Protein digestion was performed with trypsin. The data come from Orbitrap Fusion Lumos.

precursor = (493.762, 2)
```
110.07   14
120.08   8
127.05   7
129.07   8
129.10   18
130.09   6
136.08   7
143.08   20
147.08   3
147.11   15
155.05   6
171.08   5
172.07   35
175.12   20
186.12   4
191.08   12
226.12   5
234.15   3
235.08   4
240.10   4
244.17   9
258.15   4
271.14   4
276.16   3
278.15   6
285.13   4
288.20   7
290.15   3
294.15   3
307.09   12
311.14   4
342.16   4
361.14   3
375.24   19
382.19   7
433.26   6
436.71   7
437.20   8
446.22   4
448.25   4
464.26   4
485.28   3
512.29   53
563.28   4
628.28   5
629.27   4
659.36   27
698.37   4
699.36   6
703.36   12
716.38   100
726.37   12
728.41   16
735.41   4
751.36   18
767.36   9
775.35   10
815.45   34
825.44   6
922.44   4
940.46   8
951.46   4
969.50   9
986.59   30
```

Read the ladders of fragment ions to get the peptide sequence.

The precursor's neutral mass is 985.509 Da, given m/z 493.762 and charge 2+.

y ladder, starting at 19.018 for water plus a proton, read from the C-terminus:
y1 175.12: +156.10 = R
y2 288.20: +113.08 = L/I
y3 375.24: +87.04 = S
y4 512.29: +137.05 = H
y5 659.36: +147.07 = F
y6 716.38: +57.02 = G
y7 815.45: +99.07 = V
Spacing between the final y ion and MH+: 171.07 = possibly G + N

Here is the b series, read from the N-terminus and starting from a proton (1.007):
b2 172.07: +171.06 = possibly G + N
b3 271.14: +99.07 = V

What the steps support is <171.06>VGFHSLR; they leave the rest open. Read L as L or I.

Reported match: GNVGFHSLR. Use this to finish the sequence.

171.06: GN, 171.064 by calculation
Total: 985.509 Da calculated, 985.509 Da from the precursor.

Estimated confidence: 99%
Matched peaks: 716.38 (y6); 512.29 (y4); 172.07 (b2); 815.45 (y7); 659.36 (y5); 175.12 (y1); 375.24 (y3); 110.07 (immonium H); 120.08 (immonium F); 288.20 (y2); 699.36 (y6-NH3); 155.05 (b2-NH3); 311.14 (b4-NH3); 698.37 (y6-H2O); 342.16 (int. GFH); 271.14 (b3); 285.13 (int. FH)